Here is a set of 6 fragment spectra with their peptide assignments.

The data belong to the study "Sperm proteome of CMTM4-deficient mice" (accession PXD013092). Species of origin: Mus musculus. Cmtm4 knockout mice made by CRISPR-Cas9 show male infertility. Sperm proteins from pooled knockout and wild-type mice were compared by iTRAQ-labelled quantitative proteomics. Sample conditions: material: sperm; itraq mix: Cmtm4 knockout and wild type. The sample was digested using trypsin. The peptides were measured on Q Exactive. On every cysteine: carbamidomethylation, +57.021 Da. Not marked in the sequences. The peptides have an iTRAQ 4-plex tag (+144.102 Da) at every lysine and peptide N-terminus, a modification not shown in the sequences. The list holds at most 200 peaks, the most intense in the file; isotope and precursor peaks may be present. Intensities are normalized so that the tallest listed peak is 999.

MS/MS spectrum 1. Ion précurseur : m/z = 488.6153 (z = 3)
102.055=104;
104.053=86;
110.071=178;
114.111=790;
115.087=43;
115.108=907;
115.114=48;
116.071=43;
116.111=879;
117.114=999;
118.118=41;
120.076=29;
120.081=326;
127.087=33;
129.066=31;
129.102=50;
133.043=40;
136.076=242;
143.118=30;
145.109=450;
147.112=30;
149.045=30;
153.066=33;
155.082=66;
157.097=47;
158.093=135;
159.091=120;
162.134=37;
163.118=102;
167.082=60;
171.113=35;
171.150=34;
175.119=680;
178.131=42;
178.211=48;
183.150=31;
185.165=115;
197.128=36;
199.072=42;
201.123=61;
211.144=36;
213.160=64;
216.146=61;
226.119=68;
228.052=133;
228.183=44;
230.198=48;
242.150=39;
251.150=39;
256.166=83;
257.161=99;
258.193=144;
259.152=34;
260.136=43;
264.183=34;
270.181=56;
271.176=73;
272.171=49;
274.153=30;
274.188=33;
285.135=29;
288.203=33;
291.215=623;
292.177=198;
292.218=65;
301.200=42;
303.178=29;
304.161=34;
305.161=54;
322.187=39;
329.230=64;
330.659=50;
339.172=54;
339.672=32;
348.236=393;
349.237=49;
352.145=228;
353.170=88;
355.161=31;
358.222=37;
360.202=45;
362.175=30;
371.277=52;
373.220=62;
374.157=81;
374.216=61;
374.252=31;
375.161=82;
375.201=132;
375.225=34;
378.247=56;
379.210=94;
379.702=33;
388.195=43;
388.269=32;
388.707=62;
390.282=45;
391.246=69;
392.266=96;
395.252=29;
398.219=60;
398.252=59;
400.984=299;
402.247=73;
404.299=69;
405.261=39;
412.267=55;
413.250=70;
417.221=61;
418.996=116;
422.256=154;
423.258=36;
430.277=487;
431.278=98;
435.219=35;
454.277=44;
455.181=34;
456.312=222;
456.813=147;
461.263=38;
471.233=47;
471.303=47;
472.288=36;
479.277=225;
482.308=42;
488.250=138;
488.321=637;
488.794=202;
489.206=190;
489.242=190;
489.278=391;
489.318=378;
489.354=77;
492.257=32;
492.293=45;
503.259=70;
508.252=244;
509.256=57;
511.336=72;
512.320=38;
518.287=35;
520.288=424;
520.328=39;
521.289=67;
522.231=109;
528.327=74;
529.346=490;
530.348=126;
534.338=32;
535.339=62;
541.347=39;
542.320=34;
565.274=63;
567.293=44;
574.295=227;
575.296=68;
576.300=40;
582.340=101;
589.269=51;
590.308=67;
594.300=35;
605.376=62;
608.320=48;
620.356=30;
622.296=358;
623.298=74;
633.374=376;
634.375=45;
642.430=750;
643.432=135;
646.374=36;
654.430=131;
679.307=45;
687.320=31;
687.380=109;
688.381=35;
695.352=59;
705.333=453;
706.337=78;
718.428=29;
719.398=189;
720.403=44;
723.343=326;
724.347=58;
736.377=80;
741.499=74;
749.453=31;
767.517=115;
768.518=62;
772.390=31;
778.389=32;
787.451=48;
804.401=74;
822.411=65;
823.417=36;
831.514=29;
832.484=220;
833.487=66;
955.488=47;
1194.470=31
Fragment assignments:
Imm-E 102.055
reporter 114.111
reporter 115.108
reporter 115.114
reporter 116.111
reporter 117.114
reporter isotope 118.118
Imm-F 120.081
whole tag 145.109
y1-17 158.093
y1 175.119
internal VGV 256.166
y2-17 257.161
a1 264.183
internal IVG 270.181
y2 274.188
b1 292.177
b2 379.210
y4-18 412.267
y4-17 413.250
y4 430.277
y4 isotope 431.278
b3 508.252
b3 isotope 509.256
y5-17 512.320
y5 529.346
y5 isotope 530.348
a4 594.300
b4 622.296
b4 isotope 623.298
y6 642.430
y6 isotope 643.432
a5 695.352
b5-18 705.333
b5-18 isotope 706.337
b5 723.343
b5 isotope 724.347
y7 741.499
b6-18 804.401
b6 822.411
b6 isotope 823.417
Candidate: FSENTVIVGVVR (prob. 0.99)
Modified residues: only the fixed ones
Formula: C63[13C]3H110N17[15N]O19
Cleavages seen: 10 of 11
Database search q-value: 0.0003

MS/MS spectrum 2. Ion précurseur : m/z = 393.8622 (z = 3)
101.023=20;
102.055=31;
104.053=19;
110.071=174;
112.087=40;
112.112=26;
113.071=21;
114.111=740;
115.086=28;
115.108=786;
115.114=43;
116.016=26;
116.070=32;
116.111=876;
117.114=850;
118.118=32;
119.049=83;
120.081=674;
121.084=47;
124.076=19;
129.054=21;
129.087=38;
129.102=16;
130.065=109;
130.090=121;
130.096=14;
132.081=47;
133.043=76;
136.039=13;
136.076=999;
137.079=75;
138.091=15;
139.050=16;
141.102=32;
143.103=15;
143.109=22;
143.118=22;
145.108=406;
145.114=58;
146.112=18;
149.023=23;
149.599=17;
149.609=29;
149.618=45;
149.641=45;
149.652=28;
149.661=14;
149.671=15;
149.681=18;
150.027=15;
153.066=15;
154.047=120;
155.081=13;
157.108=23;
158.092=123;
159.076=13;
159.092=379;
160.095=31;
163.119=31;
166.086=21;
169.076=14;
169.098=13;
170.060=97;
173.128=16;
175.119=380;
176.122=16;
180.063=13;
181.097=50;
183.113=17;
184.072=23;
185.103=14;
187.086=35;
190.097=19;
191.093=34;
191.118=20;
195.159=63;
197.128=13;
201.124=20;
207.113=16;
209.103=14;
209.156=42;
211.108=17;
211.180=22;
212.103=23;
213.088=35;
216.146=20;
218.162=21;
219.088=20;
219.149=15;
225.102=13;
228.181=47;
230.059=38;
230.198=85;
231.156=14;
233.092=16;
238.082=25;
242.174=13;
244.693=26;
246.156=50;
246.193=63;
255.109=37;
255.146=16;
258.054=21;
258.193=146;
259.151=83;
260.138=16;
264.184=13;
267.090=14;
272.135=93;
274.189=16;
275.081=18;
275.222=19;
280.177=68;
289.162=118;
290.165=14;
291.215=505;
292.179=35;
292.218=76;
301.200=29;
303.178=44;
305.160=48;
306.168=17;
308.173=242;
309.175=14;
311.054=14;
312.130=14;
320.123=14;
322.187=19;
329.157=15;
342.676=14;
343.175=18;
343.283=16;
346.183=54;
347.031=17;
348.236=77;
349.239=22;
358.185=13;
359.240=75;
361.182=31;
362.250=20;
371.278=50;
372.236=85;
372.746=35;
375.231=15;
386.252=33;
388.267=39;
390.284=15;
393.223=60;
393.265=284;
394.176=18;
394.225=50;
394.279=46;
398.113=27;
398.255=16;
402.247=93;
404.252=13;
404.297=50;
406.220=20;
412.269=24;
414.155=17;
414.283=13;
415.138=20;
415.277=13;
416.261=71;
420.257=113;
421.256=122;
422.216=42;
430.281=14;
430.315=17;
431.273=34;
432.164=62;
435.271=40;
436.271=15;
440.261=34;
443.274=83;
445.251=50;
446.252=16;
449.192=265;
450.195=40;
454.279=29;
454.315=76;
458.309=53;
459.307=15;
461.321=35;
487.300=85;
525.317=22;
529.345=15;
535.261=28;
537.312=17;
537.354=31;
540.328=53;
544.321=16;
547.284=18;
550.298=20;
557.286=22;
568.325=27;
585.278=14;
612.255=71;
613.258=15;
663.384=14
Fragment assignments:
Imm-R-17 112.087
reporter 114.111
reporter 115.108
reporter 115.114
reporter 116.111
reporter 117.114
reporter isotope 118.118
Imm-F 120.081
Imm-F isotope 121.084
Imm-C(cam) 133.043
Imm-Y 136.076
Imm-Y isotope 137.079
whole tag 145.108
whole tag isotope 146.112
y1-18 157.108
y1-17 158.092
y1 175.119
y1 isotope 176.122
y3^2+ 225.102
y2-17 272.135
a1 280.177
y2 289.162
y2 isotope 290.165
b1 308.173
b1 isotope 309.175
b2 421.256
y3-17 432.164
y3 449.192
y3 isotope 450.195
a3 540.328
b3 568.325
y4 612.255
y4 isotope 613.258
Candidate: YLFYCNR (prob. 0.98)
Modified residues: only the fixed ones
Formula: C52[13C]3H78N13[15N]O13S
Cleavages seen: 6 of 6
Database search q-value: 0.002

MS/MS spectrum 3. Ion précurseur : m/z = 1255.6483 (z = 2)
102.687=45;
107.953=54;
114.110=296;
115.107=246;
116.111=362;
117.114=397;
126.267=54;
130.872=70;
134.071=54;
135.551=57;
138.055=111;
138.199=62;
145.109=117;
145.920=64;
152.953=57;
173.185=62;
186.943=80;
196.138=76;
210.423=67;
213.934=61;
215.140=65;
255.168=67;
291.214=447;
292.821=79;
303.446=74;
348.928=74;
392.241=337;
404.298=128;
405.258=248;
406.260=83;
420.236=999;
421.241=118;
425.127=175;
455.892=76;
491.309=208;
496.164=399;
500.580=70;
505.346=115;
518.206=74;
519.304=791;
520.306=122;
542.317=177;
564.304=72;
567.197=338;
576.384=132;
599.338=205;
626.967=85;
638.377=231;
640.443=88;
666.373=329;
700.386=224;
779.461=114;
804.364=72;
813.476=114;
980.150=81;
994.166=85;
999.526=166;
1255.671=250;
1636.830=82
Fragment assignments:
reporter 114.110
reporter 115.107
reporter 116.111
reporter 117.114
whole tag 145.109
internal IT 215.140
y1 291.214
a3 392.241
y2 405.258
y2 isotope 406.260
b3 420.236
b3 isotope 421.241
a4 491.309
b4 519.304
b4 isotope 520.306
y3 542.317
y4 599.338
a5 638.377
b5 666.373
y5 700.386
b6 779.461
y6 813.476
y8 999.526
Candidate: FGAVFLWDTGSSVGEITGHNK (prob. 0.99)
Modified residues: only the fixed ones
Formula: C109[13C]6H172N28[15N]2O33
Cleavages seen: 11 of 20
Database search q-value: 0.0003

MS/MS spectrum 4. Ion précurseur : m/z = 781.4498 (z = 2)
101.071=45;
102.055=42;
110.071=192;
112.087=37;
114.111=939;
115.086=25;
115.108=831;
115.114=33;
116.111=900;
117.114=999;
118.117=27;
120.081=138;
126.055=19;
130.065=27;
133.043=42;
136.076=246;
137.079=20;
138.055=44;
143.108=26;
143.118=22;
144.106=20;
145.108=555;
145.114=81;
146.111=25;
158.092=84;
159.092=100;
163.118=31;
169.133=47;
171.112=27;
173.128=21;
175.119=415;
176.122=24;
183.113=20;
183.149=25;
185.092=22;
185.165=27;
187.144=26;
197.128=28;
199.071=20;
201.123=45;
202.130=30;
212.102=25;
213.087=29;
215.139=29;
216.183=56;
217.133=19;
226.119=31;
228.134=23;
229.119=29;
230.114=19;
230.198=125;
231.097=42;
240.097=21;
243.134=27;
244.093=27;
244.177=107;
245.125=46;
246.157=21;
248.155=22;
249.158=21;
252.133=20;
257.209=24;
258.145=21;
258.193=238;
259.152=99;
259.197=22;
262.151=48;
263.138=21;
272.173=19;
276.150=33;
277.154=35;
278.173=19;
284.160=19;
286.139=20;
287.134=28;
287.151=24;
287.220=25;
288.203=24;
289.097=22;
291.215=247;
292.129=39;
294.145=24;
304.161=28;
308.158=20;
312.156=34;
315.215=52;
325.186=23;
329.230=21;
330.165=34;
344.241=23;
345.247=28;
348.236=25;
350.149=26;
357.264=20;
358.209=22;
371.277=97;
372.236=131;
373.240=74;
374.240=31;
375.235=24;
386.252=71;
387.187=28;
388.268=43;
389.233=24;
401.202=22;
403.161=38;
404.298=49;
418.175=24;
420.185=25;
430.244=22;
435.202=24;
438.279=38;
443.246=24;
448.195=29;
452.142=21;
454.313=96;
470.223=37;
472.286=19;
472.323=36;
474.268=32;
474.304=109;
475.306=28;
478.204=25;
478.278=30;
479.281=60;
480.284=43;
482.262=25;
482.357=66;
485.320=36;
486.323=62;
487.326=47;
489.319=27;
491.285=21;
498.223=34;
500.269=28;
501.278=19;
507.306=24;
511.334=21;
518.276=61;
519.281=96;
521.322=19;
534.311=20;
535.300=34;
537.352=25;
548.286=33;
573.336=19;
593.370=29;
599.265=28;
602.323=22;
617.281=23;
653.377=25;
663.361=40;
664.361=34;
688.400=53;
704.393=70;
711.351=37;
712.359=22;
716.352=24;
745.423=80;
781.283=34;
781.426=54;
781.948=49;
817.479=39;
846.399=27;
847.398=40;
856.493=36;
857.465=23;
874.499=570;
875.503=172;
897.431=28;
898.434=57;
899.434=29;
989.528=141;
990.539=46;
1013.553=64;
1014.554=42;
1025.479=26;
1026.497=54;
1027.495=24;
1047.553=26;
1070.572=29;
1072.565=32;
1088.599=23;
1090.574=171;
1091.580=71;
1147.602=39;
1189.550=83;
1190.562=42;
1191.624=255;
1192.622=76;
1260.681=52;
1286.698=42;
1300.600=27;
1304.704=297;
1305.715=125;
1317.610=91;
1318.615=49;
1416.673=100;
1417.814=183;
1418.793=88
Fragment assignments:
Imm-E 102.055
Imm-R-17 112.087
reporter 114.111
reporter 115.108
reporter 115.114
reporter 116.111
reporter 117.114
reporter isotope 118.117
whole tag 145.108
whole tag isotope 146.111
y1-17 158.092
y1 175.119
y1 isotope 176.122
a1 230.198
y2-17 245.125
b1 258.193
b1 isotope 259.197
y2 262.151
internal DGL 286.139
internal TEV-18 312.156
internal TEV 330.165
y3-17 358.209
b2 371.277
y3 375.235
internal TDGL 387.187
internal GLTE 401.202
b3-18 454.313
b3 472.323
y4 474.304
y4 isotope 475.306
b5 688.400
y6 704.393
b6 745.423
y7 817.479
y8-18 856.493
y8-17 857.465
y8 874.499
y8 isotope 875.503
y9 989.528
y9 isotope 990.539
y10-18 1072.565
b9 1088.599
y10 1090.574
y10 isotope 1091.580
y11 1191.624
y11 isotope 1192.622
y12-18 1286.698
y12 1304.704
y12 isotope 1305.715
Candidate: ILTTDGLTEVISR (prob. 0.99)
Modified residues: only the fixed ones
Formula: C65[13C]3H120N17[15N]O23
Cleavages seen: 11 of 12
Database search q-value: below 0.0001

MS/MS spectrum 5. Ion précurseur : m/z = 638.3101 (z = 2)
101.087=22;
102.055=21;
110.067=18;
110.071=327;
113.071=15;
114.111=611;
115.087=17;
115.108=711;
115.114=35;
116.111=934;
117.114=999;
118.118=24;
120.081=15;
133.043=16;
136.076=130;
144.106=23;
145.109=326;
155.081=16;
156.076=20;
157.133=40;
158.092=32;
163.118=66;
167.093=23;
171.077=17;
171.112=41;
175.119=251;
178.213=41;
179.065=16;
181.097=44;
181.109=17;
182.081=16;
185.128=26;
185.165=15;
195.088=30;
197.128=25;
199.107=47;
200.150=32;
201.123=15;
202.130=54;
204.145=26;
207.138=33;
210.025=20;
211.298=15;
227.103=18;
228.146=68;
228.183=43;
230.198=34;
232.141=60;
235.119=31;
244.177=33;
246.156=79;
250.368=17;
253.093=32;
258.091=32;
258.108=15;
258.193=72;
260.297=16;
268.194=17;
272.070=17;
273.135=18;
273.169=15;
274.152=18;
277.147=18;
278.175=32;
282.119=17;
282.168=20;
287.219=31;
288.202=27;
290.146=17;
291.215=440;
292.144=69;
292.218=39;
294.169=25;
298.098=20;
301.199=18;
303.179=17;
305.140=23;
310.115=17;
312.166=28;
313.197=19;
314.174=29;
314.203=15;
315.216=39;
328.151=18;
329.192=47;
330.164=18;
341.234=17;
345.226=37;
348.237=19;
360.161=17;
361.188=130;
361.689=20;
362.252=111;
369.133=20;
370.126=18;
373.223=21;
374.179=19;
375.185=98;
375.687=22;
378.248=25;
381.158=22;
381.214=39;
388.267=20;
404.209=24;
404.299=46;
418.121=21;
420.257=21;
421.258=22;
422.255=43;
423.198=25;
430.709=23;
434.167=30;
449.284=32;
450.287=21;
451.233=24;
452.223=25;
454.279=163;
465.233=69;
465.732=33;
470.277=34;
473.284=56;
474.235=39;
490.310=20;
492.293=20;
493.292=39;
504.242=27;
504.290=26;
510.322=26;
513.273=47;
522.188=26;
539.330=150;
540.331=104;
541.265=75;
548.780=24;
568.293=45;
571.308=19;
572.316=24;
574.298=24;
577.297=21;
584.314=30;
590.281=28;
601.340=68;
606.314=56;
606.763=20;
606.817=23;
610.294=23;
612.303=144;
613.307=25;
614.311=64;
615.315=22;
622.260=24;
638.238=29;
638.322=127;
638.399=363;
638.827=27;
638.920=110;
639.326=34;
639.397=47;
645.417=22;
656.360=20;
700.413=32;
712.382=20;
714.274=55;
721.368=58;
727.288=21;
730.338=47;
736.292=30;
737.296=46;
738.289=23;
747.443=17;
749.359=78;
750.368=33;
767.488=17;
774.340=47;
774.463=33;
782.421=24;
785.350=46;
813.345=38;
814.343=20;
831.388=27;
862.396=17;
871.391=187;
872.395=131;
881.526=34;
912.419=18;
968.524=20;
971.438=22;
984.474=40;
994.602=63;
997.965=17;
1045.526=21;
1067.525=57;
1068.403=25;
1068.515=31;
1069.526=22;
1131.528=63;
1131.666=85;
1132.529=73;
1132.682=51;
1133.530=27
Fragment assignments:
reporter 114.111
reporter 115.108
reporter 115.114
reporter 116.111
reporter 117.114
reporter isotope 118.118
Imm-C(cam) 133.043
Imm-Y 136.076
whole tag 145.109
y1 291.215
b1 292.144
y1 isotope 292.218
y2 454.279
p-64^2+ 606.314
p-64^2+ isotope 606.817
y3 614.311
y3 isotope 615.315
y4 774.340
y5 871.391
y5 isotope 872.395
y6 984.474
Candidate: M[+15.9949]LPCCYK (prob. 0.99)
Modified residues: oxidation on M1
Formula: C49[13C]6H90N12[15N]2O14S3
Cleavages seen: 6 of 6
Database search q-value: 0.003

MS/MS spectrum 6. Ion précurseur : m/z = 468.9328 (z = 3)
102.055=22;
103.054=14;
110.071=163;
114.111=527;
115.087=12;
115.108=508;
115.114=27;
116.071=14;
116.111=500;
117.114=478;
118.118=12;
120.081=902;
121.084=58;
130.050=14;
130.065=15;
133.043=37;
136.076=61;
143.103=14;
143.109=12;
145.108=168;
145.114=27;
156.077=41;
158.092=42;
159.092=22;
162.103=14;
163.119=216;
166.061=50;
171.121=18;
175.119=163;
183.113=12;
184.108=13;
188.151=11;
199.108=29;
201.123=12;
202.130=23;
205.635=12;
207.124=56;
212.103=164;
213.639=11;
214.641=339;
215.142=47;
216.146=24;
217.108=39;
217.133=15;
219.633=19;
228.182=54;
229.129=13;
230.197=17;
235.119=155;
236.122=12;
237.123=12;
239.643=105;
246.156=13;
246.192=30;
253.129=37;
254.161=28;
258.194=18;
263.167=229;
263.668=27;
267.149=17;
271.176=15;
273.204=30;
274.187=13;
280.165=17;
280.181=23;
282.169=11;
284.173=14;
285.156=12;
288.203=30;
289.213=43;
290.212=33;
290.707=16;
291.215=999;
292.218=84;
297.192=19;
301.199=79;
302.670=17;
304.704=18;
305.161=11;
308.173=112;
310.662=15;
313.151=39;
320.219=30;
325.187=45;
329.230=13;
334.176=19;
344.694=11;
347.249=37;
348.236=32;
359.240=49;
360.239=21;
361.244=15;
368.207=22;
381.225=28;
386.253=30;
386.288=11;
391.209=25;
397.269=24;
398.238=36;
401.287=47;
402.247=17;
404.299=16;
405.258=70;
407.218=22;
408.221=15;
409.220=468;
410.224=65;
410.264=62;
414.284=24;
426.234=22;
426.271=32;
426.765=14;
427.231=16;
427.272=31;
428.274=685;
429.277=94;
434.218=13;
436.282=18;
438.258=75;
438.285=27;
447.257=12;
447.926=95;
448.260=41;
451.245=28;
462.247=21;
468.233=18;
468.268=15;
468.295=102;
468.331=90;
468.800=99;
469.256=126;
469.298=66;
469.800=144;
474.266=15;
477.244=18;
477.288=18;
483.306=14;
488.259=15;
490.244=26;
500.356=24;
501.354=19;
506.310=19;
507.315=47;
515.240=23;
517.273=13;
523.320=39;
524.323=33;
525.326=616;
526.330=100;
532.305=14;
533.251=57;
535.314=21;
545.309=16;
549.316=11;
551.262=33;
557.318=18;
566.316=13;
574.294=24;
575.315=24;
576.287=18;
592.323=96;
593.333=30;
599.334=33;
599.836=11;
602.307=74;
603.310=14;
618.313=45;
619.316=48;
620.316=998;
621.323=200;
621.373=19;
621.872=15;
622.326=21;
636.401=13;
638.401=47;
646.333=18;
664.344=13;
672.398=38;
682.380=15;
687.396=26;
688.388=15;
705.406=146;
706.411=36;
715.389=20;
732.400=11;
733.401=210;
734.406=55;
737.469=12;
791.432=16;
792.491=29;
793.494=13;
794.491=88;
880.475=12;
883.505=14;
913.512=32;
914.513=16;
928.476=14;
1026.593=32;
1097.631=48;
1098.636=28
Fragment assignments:
Imm-H 110.071
reporter 114.111
reporter 115.108
reporter 115.114
reporter 116.111
reporter 117.114
reporter isotope 118.118
Imm-F 120.081
Imm-F isotope 121.084
Imm-Y 136.076
whole tag 145.108
internal PN-28 184.108
internal TP 199.108
internal PH-28 207.124
internal PN 212.103
y2^2+ 214.641
y2^2+ isotope 215.142
internal PH 235.119
internal PH isotope 236.122
y3^2+ 263.167
y3^2+ isotope 263.668
y1-18 273.204
y1-17 274.187
a1 280.181
y1 291.215
y1 isotope 292.218
b1 308.173
internal TPN 313.151
internal PNI 325.187
a2 381.225
b2-18 391.209
b2 409.220
b2 isotope 410.224
y2-18 410.264
internal TPNI 426.234
y2 428.274
y2 isotope 429.277
b3-18 488.259
y3-18 507.315
y3 525.326
y3 isotope 526.330
y8^2+ 549.316
a4 592.323
b4-18 602.307
b4-18 isotope 603.310
b4 620.316
b4 isotope 621.323
b4 2nd isotope 622.326
y4 672.398
a5 705.406
a5 isotope 706.411
b5-18 715.389
b5 733.401
b5 isotope 734.406
b6 880.475
y8 1097.631
y8 isotope 1098.636
Candidate: YTPNIFPHK (prob. 0.99)
Modified residues: only the fixed ones
Formula: C62[13C]6H101N15[15N]2O15
Cleavages seen: 7 of 8
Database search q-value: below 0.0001